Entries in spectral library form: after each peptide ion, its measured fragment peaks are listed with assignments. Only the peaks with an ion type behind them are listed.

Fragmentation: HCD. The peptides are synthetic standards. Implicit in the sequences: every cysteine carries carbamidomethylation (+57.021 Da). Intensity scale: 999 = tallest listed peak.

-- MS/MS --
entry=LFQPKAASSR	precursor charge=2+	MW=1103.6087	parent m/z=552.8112
n	mz	Height	Annotation
1	120.081	27	Imm-F
2	175.119	24	y1+
3	226.155	34	int. PK
4	233.165	191	a2+
5	261.160	184	b2+
6	276.133	68	int. FQ
7	349.183	16	y3+
8	358.707	115	y7++
9	361.223	13	a3+
10	389.219	203	b3+
11	413.730	273	b8-NH3++
12	414.223	389	y8-NH3++
13	420.222	36	y4+
14	422.735	163	y8++
15	491.258	68	y5+
16	496.270	193	y9++
17	619.351	45	y6+
18	685.402	16	b6+
19	699.382	17	y7-NH3+
20	716.405	999	y7+
21	827.431	22	y8-NH3+
22	844.463	136	y8+
Confidence: 0.99

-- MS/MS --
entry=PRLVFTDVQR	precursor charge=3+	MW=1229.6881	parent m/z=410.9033
n	mz	Height	Annotation
1	112.087	37	Imm-R-NH3
2	120.081	999	Imm-F
3	158.092	48	y1-NH3+
4	175.119	314	y1+
5	184.126	42	b3++
6	187.108	97	int. DV-CO
7	189.087	23	int. TD-CO
8	215.103	23	int. DV
9	217.082	52	int. TD
10	228.135	46	int. VQ
11	233.661	21	b4++
12	237.135	69	b2-NH3+
13	254.161	475	b2+
14	286.151	211	y2-NH3+
15	298.188	34	b5-H2O++
16	303.177	288	y2+
17	339.250	154	a3+
18	350.220	77	b3-NH3+
19	367.246	307	b3+
20	385.221	42	y3-NH3+
21	402.246	535	y3+
22	438.318	476	a4+
23	449.288	29	b4-NH3+
24	466.314	558	b4+
25	500.245	43	y4-NH3+
26	517.272	435	y4+
27	585.387	241	a5+
28	600.308	36	y5-H2O+
29	613.382	182	b5+
30	618.320	264	y5+
31	696.420	22	b6-H2O+
32	765.389	37	y6+
33	829.455	58	b7+
Confidence: 0.99

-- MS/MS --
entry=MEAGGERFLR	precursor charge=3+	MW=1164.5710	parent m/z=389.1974
n	mz	Height	Annotation
1	102.055	180	Imm-E
2	104.053	264	Imm-M
3	112.087	130	Imm-R-NH3
4	120.081	869	Imm-F
5	129.066	111	int. AG
6	158.093	190	y1-NH3+
7	159.076	144	int. GE-CO
8	175.119	999	y1+
9	187.071	131	int. GE
10	233.096	273	a2+
11	261.090	73	b2+
12	288.203	122	y2+
13	296.192	129	y4++
14	409.219	86	y7-NH3++
15	417.733	208	y7++
16	418.241	136	y3-NH3+
17	435.272	266	y3+
18	444.741	70	y8-NH3++
19	453.252	447	y8++
20	508.768	83	y9-H2O++
21	509.267	89	y9-H2O++ M+1
22	517.774	251	y9++
23	574.344	211	y4-NH3+
24	703.395	123	y5-NH3+
25	760.410	153	y6-NH3+
26	817.432	422	y7-NH3+
Confidence: 0.99

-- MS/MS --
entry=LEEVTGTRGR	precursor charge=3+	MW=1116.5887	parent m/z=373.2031
n	mz	Height	Annotation
1	112.087	47	Imm-R-NH3
2	173.129	30	int. VT-CO
3	175.119	77	y1+
4	183.113	109	int. VT-H2O
5	201.123	303	int. VT
6	211.108	37	int. EV-H2O
7	215.139	416	a2+
8	229.118	50	int. EV
9	231.098	104	int. EE-CO
10	232.141	70	y2+
11	241.082	75	int. EE-H2O
12	243.134	127	b2+
13	259.093	170	int. EE
14	273.659	74	y5++
15	315.177	22	y6-H2O++
16	315.670	75	y6-NH3++
17	324.183	228	y6++
18	364.711	31	y7-H2O++
19	371.215	42	y3-NH3+
20	416.226	46	int. TGTR
21	429.233	284	y8-H2O++
22	438.238	999	y8++
23	472.261	66	y4-NH3+
24	493.755	328	y9-H2O++
25	502.760	864	y9++
26	529.284	261	y5-NH3+
27	546.311	62	y5+
28	630.332	355	y6-NH3+
29	647.359	111	y6+
30	729.402	61	y7-NH3+
31	746.429	23	y7+
Confidence: 0.99

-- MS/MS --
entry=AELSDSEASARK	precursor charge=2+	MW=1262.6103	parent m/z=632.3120
n	mz	Height	Annotation
1	129.102	20	y1-H2O+
2	147.113	46	y1+
3	173.092	110	a2+
4	201.087	437	b2+
5	201.123	22	int. LS
6	286.176	28	a3+
7	298.140	17	int. LSD-H2O
8	303.213	26	y2+
9	314.171	164	b3+
10	316.150	33	int. LSD
11	373.208	13	a4+
12	374.251	35	y3+
13	374.701	15	y7++
14	383.192	23	b4-H2O+
15	401.203	78	b4+
16	432.213	28	y8++
17	461.282	101	y4+
18	466.726	13	y9-H2O++
19	475.731	223	y9++
20	498.219	47	b5-H2O+
21	516.230	102	b5+
22	523.267	64	y10-H2O++
23	532.274	999	y10++
24	532.320	167	y5+
25	559.263	29	b11++
26	585.252	17	b6-H2O+
27	587.787	48	y11-H2O++
28	596.794	137	y11++
29	603.262	30	b6+
30	623.307	390	parent-H2O++
31	661.363	104	y6+
32	714.295	23	b7-H2O+
33	732.305	34	b7+
34	748.395	299	y7+
35	803.344	23	b8+
36	845.412	14	y8-H2O+
37	863.421	222	y8+
38	932.446	27	y9-H2O+
39	950.454	451	y9+
40	1045.529	12	y10-H2O+
41	1063.538	199	y10+
42	1117.511	42	b11+
Confidence: 0.99